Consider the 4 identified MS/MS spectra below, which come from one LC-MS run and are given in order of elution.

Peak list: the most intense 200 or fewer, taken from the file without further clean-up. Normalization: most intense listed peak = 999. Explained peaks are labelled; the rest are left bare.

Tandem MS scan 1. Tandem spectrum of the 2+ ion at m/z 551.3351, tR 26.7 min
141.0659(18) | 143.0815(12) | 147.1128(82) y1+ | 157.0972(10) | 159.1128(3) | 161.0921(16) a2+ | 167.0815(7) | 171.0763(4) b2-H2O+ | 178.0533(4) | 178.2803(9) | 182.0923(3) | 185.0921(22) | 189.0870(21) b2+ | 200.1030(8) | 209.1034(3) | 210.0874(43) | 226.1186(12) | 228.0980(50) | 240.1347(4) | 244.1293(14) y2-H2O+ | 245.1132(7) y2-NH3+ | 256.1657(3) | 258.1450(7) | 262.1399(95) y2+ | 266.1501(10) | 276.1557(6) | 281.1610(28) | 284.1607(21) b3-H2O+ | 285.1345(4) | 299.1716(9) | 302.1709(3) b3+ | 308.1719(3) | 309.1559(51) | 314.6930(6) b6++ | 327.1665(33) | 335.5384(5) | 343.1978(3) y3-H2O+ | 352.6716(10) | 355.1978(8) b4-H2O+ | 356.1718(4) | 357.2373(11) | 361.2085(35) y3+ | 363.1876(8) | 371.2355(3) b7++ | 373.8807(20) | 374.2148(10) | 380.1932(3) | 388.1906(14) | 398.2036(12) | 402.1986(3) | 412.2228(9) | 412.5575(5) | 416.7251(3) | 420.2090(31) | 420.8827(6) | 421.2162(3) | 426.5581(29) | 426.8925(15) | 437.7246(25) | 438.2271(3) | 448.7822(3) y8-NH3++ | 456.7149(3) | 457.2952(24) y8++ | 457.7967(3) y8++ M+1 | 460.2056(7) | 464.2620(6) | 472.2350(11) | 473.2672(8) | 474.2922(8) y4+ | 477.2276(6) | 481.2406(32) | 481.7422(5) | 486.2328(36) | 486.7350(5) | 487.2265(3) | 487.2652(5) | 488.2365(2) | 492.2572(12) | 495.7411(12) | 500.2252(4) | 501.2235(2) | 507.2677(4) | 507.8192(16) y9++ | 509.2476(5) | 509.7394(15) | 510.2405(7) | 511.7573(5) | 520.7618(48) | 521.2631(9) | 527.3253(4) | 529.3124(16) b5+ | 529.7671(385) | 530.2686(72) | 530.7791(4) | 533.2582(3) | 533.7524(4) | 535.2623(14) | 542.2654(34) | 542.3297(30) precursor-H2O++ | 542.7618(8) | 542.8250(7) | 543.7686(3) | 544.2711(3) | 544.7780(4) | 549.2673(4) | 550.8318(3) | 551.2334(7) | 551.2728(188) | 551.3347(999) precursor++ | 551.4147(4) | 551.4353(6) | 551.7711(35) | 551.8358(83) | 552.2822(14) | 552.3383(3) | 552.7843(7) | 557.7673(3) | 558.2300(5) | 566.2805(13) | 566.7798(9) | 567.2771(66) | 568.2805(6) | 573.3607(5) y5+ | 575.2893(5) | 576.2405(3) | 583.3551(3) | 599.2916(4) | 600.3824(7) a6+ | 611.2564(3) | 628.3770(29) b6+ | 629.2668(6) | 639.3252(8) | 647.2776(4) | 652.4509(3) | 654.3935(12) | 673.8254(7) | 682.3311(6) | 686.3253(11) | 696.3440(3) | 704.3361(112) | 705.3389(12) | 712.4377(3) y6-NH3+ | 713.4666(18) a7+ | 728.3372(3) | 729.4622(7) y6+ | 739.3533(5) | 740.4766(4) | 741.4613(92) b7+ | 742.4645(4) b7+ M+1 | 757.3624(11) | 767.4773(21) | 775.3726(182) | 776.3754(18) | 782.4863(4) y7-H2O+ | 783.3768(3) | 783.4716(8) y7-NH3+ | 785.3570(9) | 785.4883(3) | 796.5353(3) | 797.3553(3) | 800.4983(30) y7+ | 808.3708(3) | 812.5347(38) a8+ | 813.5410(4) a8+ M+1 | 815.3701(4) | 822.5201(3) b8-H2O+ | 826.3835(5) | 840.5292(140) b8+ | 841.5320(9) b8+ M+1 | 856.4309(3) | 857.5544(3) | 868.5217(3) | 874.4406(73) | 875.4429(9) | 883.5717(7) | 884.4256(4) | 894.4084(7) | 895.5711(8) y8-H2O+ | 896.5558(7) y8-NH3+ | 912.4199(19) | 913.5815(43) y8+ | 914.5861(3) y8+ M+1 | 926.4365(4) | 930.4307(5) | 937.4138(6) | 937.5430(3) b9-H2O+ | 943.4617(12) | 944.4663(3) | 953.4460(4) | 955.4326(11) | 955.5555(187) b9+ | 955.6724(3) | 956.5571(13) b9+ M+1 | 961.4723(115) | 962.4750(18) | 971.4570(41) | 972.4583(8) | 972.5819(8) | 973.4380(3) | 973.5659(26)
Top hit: STLARVIVDK (prob. 99%)
Cleavages seen: 9 of 9; Taxon: Homo sapiens

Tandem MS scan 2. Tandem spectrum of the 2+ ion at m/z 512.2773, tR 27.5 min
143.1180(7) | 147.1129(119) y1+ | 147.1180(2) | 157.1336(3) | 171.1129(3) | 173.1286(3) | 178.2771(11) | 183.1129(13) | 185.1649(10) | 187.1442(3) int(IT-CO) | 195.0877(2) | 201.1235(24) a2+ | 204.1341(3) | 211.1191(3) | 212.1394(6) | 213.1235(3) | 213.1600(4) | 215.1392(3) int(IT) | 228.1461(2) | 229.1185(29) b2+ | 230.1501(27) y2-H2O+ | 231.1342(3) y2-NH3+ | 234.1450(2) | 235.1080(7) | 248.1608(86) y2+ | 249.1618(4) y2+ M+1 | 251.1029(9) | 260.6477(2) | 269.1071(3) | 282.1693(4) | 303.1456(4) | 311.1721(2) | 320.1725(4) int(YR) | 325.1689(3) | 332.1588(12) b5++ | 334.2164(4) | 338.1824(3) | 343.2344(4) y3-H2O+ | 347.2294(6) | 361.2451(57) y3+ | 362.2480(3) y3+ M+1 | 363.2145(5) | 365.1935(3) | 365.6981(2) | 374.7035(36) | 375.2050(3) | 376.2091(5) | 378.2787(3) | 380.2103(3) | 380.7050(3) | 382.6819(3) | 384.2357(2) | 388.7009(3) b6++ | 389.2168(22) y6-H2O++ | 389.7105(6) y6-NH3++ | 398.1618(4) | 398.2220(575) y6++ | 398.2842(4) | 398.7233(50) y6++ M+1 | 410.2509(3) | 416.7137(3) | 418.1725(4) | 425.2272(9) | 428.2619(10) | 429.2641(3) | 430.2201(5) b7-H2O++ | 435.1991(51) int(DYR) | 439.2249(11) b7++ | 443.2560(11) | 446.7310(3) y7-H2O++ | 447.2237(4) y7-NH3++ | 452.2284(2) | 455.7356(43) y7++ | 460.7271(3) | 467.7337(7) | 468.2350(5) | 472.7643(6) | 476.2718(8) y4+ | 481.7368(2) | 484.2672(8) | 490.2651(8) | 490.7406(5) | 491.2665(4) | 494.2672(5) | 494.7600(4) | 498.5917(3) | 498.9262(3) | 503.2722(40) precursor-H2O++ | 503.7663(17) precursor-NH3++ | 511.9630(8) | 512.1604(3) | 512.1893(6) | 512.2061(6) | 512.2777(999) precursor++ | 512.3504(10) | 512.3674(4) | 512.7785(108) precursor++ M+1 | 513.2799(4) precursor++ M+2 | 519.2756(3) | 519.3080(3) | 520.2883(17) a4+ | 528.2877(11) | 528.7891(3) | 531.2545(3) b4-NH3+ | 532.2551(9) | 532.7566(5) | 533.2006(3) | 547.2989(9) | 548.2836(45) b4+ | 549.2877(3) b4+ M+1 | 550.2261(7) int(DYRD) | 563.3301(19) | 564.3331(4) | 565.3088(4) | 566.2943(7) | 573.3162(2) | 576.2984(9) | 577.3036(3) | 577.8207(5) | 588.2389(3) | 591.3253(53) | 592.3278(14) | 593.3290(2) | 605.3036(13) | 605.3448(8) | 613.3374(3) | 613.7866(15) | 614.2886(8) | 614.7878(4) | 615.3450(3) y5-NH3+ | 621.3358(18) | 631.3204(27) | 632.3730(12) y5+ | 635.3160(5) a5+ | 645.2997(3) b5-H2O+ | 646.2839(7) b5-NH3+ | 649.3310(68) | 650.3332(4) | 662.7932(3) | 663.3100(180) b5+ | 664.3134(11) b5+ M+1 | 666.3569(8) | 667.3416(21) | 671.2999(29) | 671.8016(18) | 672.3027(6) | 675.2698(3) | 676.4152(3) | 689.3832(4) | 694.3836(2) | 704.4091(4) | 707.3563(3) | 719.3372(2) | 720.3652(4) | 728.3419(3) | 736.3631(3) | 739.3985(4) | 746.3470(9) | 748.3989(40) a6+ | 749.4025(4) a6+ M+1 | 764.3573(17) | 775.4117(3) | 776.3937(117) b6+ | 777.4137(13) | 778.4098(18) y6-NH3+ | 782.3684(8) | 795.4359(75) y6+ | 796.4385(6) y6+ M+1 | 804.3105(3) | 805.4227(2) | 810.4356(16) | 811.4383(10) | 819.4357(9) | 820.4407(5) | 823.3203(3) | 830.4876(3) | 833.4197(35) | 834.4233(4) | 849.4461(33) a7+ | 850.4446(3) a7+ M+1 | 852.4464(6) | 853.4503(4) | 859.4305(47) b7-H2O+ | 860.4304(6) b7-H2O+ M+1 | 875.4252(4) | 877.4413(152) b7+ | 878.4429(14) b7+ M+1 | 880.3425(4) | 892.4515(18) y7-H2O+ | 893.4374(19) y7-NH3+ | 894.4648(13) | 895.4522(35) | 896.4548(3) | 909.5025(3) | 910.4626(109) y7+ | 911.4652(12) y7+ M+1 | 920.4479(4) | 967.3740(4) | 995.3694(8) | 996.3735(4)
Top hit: LDYRDITK (prob. 99%)
Cleavages seen: 7 of 7; Taxon: Homo sapiens

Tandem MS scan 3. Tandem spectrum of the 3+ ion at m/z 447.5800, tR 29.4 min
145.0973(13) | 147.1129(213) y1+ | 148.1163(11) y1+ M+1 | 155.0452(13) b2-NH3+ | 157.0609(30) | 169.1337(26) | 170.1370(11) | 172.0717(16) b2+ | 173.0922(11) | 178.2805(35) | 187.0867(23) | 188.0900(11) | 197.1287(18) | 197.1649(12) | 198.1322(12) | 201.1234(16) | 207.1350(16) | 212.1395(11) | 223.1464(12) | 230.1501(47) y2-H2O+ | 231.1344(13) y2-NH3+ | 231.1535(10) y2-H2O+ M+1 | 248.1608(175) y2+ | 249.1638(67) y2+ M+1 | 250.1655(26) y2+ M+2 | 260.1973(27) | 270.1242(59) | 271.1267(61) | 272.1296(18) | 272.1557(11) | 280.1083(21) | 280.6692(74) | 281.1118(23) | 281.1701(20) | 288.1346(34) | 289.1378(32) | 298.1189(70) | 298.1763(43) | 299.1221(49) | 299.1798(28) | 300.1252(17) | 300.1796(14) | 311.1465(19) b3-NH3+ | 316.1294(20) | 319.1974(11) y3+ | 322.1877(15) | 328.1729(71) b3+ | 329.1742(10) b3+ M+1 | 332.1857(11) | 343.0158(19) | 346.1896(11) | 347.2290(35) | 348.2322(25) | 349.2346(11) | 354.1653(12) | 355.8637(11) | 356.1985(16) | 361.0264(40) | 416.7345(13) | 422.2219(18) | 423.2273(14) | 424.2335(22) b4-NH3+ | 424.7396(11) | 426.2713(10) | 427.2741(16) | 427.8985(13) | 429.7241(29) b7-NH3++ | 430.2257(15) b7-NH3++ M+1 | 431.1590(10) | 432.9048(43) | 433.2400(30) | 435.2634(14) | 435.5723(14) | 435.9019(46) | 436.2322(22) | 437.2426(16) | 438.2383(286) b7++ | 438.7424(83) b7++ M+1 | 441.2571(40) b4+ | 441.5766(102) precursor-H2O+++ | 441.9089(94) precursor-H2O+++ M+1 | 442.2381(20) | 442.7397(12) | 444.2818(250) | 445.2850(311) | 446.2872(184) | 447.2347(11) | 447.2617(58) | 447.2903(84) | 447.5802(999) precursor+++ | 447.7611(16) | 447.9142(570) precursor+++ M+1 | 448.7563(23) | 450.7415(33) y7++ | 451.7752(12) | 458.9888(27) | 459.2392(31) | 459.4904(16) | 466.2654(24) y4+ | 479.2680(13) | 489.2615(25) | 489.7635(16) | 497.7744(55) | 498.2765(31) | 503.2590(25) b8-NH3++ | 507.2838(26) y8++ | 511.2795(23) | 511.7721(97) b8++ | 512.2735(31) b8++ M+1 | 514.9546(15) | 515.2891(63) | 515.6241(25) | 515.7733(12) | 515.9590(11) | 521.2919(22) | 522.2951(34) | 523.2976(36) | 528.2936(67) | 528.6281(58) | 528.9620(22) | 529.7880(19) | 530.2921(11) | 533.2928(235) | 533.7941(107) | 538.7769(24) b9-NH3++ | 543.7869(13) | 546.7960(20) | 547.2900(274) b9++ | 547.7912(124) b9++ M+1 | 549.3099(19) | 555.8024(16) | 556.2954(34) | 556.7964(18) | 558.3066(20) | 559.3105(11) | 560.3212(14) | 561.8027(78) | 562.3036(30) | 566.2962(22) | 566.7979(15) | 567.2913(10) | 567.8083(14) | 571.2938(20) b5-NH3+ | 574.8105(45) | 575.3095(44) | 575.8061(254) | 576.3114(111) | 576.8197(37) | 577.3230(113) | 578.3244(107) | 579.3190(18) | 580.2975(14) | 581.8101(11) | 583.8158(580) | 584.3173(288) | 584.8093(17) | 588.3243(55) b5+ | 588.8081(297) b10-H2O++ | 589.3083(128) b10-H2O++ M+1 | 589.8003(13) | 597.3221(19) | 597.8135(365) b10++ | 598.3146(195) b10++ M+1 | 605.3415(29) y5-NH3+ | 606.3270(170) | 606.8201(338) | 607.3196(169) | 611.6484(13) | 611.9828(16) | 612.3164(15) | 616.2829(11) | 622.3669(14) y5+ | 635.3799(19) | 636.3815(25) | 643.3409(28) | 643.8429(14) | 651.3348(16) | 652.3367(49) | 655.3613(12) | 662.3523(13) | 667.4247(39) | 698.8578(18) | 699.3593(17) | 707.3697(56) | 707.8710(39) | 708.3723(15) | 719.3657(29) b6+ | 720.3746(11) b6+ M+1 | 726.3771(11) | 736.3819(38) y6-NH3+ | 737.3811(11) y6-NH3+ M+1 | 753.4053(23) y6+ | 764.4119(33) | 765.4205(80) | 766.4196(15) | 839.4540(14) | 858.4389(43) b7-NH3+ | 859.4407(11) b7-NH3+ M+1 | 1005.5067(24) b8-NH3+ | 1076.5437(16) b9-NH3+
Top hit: GNRLFMRFATK (prob. 99%)
Cleavages seen: 9 of 10

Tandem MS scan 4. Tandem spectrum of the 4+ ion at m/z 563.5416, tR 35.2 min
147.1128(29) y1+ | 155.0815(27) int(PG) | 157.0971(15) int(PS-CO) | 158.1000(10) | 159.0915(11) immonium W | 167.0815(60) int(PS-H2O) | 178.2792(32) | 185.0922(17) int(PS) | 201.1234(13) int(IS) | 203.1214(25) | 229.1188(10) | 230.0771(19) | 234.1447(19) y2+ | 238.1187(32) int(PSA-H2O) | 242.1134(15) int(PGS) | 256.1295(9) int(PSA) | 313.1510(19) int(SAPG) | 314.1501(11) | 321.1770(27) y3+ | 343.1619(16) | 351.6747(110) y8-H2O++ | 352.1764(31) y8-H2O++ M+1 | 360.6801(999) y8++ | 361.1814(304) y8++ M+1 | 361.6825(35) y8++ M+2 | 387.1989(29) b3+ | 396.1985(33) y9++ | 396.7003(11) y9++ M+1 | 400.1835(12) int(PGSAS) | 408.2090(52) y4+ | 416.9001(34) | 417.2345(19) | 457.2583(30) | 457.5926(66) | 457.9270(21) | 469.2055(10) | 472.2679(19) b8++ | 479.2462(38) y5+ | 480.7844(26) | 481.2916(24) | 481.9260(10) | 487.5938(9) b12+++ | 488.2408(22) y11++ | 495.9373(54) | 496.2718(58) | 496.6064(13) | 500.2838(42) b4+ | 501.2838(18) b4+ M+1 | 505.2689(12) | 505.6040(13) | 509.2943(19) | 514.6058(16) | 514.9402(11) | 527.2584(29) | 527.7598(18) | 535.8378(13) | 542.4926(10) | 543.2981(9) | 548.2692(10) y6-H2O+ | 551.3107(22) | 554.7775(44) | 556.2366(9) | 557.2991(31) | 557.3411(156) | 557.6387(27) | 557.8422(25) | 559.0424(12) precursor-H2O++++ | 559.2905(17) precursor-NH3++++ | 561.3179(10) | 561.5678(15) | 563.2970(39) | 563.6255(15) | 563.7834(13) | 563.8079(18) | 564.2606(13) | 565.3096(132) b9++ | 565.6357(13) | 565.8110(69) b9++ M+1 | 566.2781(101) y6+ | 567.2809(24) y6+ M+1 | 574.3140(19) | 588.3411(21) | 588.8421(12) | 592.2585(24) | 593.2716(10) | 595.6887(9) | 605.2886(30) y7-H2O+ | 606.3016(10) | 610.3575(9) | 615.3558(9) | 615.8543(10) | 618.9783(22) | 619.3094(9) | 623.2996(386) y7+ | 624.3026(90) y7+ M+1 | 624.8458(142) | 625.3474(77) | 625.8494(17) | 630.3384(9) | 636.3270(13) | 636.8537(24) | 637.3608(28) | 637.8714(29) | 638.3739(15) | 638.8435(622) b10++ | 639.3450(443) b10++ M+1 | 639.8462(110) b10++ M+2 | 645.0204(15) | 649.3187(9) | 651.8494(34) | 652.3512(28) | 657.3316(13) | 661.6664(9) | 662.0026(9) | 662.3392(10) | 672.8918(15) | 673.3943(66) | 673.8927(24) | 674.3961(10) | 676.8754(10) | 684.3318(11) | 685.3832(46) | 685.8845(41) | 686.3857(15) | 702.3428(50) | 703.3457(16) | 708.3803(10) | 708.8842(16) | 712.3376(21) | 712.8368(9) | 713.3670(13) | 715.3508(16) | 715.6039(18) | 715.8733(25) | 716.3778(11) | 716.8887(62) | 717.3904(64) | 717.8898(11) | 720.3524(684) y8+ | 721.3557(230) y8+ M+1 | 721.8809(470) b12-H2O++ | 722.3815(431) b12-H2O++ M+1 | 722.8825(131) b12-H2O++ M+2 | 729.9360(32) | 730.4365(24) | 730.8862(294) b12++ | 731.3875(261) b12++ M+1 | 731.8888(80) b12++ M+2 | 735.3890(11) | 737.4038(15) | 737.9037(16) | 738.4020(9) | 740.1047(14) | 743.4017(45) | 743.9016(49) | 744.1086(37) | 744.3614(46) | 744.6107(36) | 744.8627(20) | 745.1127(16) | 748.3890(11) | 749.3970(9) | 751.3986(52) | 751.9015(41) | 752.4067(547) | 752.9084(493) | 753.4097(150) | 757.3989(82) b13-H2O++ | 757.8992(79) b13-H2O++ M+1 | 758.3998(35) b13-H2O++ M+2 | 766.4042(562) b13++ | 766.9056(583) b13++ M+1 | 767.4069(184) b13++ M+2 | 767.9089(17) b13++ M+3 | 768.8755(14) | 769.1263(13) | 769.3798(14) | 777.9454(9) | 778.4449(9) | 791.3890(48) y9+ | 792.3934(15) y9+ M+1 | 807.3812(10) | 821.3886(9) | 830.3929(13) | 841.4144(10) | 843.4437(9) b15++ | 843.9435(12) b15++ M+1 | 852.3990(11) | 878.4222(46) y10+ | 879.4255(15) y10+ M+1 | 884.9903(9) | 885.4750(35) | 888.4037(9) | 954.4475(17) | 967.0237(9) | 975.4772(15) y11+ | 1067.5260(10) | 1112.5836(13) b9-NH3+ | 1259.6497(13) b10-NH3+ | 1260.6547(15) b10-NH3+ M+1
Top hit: RTEIISRSWFPSAPGSASSSK (prob. 99%)
Cleavages seen: 15 of 20; Taxon: Homo sapiens

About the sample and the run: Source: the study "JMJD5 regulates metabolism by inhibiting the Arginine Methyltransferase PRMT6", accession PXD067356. Species listed for the study: Homo sapiens and Mus musculus. The enzyme used for digestion was trypsin. Run on Orbitrap Fusion Lumos, fragmented with HCD.